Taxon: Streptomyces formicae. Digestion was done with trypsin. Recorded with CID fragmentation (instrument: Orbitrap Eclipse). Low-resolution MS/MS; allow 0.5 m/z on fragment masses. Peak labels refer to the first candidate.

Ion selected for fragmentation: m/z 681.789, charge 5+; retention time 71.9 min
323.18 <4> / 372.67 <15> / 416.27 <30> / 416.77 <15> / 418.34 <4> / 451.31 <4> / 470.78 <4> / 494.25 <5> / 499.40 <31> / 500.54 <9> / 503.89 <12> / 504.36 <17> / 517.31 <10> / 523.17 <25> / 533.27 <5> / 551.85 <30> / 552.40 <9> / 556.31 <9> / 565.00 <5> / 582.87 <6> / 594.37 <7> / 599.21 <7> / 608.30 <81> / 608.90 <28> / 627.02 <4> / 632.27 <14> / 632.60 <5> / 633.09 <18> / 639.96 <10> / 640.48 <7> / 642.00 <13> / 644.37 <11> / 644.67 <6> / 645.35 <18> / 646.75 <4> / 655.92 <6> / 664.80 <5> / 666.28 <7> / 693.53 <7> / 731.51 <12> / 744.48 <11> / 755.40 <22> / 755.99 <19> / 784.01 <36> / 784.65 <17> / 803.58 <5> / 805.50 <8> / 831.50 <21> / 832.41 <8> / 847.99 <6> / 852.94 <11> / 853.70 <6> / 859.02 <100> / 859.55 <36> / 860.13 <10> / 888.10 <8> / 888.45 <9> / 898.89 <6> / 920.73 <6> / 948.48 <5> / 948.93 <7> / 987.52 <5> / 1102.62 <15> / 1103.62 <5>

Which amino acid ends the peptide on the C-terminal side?
K, lysine.

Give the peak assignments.
  859.02 y19+++
  784.01 y9++
  499.40 y4++ or b2-H2O
  416.27 b5++
  755.40 y8++
  831.50 b5
  645.35 b3
  744.48 b4
  517.31 b2
  556.31 y5++
  888.10 y20+++
  805.50 b13++
  832.41 b5 iso1
  948.48 b16++
  470.78 y3++
  451.31 y1
  418.34 b1

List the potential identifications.
(tmtpro)-LVQVSPANTNPALTQGPDWNGGK(tmtpro)K(tmtpro) [very strong, 99%]

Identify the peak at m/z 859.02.
m/z 859.02 is identified as y19+++, representing the last 19 residues (PANTNPALTQGPDWNGGKK), charge 3+.

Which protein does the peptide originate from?
Branched-chain amino acid ABC transporter, amino acid-binding protein (KY5_1964, A0A291Q5U5), residues 133 to 156.

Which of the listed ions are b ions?
b1, b2, b3, b4, b5, b13 and b16.